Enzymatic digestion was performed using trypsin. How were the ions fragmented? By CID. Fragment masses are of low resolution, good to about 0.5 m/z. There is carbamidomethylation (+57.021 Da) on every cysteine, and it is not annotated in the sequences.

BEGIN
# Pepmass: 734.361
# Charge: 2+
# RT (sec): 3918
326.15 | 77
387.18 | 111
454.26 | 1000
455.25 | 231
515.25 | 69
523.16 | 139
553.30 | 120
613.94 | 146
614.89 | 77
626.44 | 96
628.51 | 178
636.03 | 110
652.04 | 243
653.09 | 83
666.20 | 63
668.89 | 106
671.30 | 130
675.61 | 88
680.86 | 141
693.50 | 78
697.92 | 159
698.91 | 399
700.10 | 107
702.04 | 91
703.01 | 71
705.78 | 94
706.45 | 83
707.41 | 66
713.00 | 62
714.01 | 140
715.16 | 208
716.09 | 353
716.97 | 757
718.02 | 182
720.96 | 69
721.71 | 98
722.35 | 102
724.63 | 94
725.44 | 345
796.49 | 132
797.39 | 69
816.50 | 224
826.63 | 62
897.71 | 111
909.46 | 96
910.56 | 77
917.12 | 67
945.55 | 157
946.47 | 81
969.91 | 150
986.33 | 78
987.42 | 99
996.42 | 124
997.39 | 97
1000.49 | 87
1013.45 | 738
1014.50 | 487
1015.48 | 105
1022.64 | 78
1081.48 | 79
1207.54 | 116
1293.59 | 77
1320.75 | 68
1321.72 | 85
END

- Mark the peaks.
    387.18 y3+ +VLR
  515.25 y4+ +Q
  628.51 y5+ +L
  816.50 y7+ +TS
  945.55 y8+ +E
  1207.54 y10+ +DF
  668.89 y11++ +E
  523.16 b4+
  652.04 b5+ +E
  1081.48 b9+
  1293.59 b11+ +VL
  725.44 precursor-H2O++
  653.09 b5+ isotope
  946.47 y8+ isotope

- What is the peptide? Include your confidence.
  MEDFETSLQVLR (confidence 0.99)